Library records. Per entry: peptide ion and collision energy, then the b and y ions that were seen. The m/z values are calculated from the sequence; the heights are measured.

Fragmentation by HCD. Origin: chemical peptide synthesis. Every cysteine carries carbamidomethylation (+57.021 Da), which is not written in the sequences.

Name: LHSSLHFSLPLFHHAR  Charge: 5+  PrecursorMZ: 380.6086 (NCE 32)
175.119	35	y1
192.111	15	y3(2+)
246.156	31	y2
251.150	58	b2
260.641	67	y4(2+)
293.165	11	y7(3+)
334.175	42	y5(2+)
338.182	69	b3
383.215	100	y3
390.717	19	y6(2+)
411.716	19	b7(2+)
425.214	26	b4
439.243	18	y7(2+)
455.233	31	b8(2+)
511.775	3	b9(2+)
520.274	56	y4
521.284	19	y13(3+)
538.298	17	b5
539.301	4	y9(2+)
667.342	44	y5
675.357	19	b6
780.426	14	y6
781.423	5	y13(2+)
877.479	2	y7

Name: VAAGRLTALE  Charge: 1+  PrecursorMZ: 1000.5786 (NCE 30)
261.145	10	y2
455.272	77	b5
546.313	7	y5
568.357	11	b6
669.404	11	b7
740.441	30	b8
759.436	7	y7
830.473	14	y8
853.525	100	b9

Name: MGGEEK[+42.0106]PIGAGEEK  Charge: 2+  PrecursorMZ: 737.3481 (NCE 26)
147.113	2	y1
189.069	3	b2
246.091	3	b3
276.155	3	y2
375.133	9	b4
462.219	10	y4
485.764	2	y9(2+)
504.176	6	b5
533.257	5	y5
550.285	2	y10(2+)
590.278	27	y6
643.317	5	y12(2+)
671.828	4	y13(2+)
674.281	22	b6
703.362	4	y7
800.415	100	y8
884.418	9	b8
970.520	20	y9
1012.477	3	b10
1099.563	14	y10
1198.541	2	b12
1228.606	2	y11
1285.627	2	y12
1327.583	1	b13
1342.649	4	y13